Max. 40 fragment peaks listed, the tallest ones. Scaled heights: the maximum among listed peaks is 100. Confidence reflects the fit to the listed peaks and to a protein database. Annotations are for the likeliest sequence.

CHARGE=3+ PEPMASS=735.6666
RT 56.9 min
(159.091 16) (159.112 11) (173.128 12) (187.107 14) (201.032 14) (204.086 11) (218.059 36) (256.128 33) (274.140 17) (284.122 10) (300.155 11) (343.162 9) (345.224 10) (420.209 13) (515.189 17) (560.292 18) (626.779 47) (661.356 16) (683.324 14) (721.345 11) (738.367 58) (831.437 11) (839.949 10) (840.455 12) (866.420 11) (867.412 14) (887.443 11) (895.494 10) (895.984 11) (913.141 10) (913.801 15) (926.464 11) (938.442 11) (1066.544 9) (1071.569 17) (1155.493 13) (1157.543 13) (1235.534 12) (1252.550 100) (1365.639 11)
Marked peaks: 738.367 -> y6+, 867.412 -> y7+, 938.442 -> y8+, 1155.493 -> y10+, 1252.550 -> y11+, 626.779 -> y11++, 1365.639 -> y12+, 683.324 -> y12++, 218.059 -> b2+, 187.107 -> y2-NH3+, 721.345 -> y6-NH3+, 1235.534 -> y11-NH3+, 256.128 -> SVS-H2O internal, 274.140 -> SVS internal, 515.189 -> PGC[+57.0215]AE internal, 159.091 -> imm(W)
Proposed peptides:
* GC[+57.0215]YSVSSVLPGC[+57.0215]AEPWNHGK (0.90)
Formula: C95H141N27O30S2; Calculated mass: 2203.9779 Da; Matched intensity: 60%; Bond coverage: 7 of 19; Species: Homo sapiens; Measured neutral mass: 2203.978 Da; Termini: one end was not made by the enzyme

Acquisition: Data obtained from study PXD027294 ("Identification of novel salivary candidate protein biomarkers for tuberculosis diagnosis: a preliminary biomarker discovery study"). The biological source of the sample is Homo sapiens. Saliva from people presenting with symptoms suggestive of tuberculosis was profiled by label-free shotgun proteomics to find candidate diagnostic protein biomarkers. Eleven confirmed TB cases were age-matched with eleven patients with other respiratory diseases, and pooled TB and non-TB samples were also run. Proteolysis: trypsin. Acquisition details: instrument Q Exactive, fragmentation HCD.